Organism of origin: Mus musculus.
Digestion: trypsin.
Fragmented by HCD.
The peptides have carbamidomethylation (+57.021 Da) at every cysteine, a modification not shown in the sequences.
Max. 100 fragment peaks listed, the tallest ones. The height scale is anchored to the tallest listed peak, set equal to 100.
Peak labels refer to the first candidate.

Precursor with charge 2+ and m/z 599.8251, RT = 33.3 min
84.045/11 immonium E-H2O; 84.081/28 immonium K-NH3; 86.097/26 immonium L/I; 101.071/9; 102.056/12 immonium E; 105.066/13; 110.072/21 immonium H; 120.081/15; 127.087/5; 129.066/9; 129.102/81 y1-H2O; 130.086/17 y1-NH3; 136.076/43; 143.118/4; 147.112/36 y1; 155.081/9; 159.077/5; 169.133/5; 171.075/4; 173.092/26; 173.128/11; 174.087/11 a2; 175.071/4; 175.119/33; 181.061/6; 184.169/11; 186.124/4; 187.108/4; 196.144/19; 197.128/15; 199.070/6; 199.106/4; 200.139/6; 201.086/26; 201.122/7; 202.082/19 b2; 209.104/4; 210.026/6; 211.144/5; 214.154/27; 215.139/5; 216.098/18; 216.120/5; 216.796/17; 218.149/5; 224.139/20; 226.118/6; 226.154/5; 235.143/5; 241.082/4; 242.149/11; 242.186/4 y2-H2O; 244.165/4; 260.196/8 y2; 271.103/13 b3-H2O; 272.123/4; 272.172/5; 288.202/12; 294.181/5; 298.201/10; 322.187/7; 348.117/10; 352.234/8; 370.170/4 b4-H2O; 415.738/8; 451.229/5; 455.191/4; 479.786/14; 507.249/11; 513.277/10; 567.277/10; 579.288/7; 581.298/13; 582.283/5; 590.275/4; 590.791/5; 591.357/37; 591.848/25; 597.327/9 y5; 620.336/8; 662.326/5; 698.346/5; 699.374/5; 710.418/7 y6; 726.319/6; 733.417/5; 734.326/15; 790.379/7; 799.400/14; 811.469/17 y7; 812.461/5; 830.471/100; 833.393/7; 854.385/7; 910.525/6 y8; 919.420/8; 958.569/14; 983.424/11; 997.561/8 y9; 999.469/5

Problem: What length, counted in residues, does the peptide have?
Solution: The peptide has 11 residues.

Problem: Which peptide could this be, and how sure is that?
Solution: NSSVTLAEHLK
ID confidence: confident

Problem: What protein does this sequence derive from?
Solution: Uveal autoantigen with coiled-coil domains and ankyrin repeats (Uaca, Q8CGB3), residues 1163 to 1173.

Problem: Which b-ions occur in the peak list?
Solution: b2.

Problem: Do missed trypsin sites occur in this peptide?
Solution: None present.

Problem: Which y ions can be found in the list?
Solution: y1, y2, y5, y6, y7, y8 and y9.